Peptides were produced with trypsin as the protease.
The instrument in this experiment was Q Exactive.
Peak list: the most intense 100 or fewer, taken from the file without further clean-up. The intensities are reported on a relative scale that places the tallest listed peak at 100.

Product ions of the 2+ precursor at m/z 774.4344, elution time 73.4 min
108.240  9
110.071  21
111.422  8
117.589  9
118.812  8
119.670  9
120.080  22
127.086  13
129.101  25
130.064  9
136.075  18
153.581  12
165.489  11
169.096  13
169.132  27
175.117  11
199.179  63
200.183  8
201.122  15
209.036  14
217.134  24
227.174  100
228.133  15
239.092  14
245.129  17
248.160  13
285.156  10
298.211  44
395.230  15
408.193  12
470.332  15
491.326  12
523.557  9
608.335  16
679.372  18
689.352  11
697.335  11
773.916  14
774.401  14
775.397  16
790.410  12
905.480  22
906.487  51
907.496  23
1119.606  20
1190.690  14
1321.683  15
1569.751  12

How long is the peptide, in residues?
Residue count: 15.

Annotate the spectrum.
y2 +TK 248.160, y3 +F 395.230, y5 +NV 608.335, y6 +A 679.372, y11 1119.606, y13 +AM 1321.683, b2 +IL 227.174, b3 +A 298.211, y1-H2O 129.101, y7-NH3 790.410, a2 199.179, VQ internal 228.133, ANV internal 285.156, imm. F 120.080, a2+i 200.183

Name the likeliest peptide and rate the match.
1) ILAMGGVVQANVFTK (99%)

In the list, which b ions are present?
b2 and b3.

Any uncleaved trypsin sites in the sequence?
None.

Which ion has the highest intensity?
At m/z 227.174 the ion is b2, which denotes the first 2 residues (IL), charge 1+.

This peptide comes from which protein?
Squalene--hopene cyclase (shc, A0A0K2G895), residues 173 to 187.